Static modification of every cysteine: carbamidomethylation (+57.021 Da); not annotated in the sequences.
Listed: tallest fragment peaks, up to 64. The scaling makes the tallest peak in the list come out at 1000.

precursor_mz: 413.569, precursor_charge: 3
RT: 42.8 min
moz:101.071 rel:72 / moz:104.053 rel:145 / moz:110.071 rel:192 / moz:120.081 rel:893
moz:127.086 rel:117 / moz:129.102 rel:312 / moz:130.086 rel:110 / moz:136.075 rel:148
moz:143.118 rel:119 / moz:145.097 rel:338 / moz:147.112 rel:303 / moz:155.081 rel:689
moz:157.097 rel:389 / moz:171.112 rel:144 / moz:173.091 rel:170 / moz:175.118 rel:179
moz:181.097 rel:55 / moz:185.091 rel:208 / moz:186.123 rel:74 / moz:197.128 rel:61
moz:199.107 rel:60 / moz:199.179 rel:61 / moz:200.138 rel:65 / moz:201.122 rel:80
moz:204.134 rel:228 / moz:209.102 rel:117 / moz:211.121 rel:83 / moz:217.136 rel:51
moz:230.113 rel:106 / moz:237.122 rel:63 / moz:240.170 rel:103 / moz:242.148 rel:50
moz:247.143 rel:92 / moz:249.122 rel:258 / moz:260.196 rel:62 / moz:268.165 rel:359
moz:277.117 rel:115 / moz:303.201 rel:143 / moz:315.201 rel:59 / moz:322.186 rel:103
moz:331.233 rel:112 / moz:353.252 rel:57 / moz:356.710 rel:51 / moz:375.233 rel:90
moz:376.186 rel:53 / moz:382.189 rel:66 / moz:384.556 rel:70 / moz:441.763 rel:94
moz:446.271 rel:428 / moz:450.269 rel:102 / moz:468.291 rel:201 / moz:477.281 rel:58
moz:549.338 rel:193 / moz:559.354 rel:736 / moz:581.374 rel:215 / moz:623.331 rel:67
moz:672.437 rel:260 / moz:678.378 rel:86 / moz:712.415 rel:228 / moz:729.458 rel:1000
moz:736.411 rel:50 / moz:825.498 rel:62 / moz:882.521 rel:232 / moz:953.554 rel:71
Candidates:
#1 SPTAGLMLHALK, probability 0.99
Chemical formula: C55H95N15O15S | Intensity explained: 30% | Backbone bonds with an ion: 11 of 11 | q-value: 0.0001 | From protein: Uncharacterized protein LOC116294664 isoform X1 (LOC116294664, A0A6P8HZX9) | Observed mass: 1237.685 Da
Peak annotations:
m/z 147.112: y1 +K
m/z 260.196: y2 +L
m/z 331.233: y3 +A
m/z 468.291: y4 +H
m/z 581.374: y5 +L
m/z 712.415: y6 +M
m/z 356.710: y6^2
m/z 825.498: y7 +L
m/z 882.521: y8 +G
m/z 441.763: y8^2
m/z 953.554: y9 +A
m/z 477.281: y9^2
m/z 384.556: y11^3 +PT
m/z 185.091: b2 +SP
m/z 129.102: y1-H2O
m/z 130.086: y1-NH3
m/z 157.097: a2
m/z 230.113: int. TAG
m/z 242.148: int. AGL
m/z 322.186: int. LHA
m/z 382.189: int. MLH
m/z 104.053: Imm-M
m/z 110.071: Imm-H

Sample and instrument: The biological source of the sample is Actinia fragacea. Digestion of the proteins employed trypsin. Instrument for these spectra: Q Exactive HF.